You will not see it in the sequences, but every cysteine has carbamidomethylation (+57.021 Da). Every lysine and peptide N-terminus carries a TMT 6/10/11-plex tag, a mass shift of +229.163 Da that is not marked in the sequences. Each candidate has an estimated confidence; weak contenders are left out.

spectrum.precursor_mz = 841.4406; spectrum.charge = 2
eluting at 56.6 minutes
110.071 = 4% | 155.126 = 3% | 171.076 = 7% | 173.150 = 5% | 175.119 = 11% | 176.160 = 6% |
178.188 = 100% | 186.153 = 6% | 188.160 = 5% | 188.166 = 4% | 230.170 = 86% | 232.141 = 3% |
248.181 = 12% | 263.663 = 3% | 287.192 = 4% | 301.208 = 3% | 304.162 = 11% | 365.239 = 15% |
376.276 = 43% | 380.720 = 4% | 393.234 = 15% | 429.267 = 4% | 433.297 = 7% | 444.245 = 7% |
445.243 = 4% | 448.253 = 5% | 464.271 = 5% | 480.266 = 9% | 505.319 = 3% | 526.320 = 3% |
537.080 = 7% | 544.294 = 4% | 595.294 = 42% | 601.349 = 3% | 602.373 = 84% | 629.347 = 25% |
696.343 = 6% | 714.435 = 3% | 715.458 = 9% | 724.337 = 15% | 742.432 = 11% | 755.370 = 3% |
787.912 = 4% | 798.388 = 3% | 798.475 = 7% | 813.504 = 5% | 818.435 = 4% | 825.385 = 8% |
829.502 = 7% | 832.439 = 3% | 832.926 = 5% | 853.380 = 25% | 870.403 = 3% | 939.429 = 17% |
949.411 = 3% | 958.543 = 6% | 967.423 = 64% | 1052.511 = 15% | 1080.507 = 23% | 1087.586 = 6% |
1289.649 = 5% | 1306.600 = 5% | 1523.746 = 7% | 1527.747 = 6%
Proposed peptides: {"YSDEENLPEK": "99%"}
Calculated monoisotopic mass: 1680.8612 Da; Explained intensity: 62%; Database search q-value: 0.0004; Precursor neutral mass: 1680.867 Da
Fragment annotation: 230.17: cleaved tag, 365.24: a1, 376.28: y1, 393.23: b1, 480.27: b2, 505.32: y2, 544.29: y7++, 595.29: b3, 602.37: y3, 696.34: a4, 715.46: y4, 724.34: b4, 825.39: a5, 829.50: y5, 832.44: prec-H2O++, 832.93: prec-NH3++, 853.38: b5, 939.43: a6, 949.41: b6-H2O, 958.54: y6, 967.42: b6, 1052.51: a7, 1080.51: b7, 1087.59: y7, 1289.65: y9, 1306.60: b9

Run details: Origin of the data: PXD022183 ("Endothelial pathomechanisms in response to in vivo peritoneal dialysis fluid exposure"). The sample under study is from Homo sapiens. Proteolysis was carried out with trypsin. Spectra from Q Exactive, fragmentation method HCD.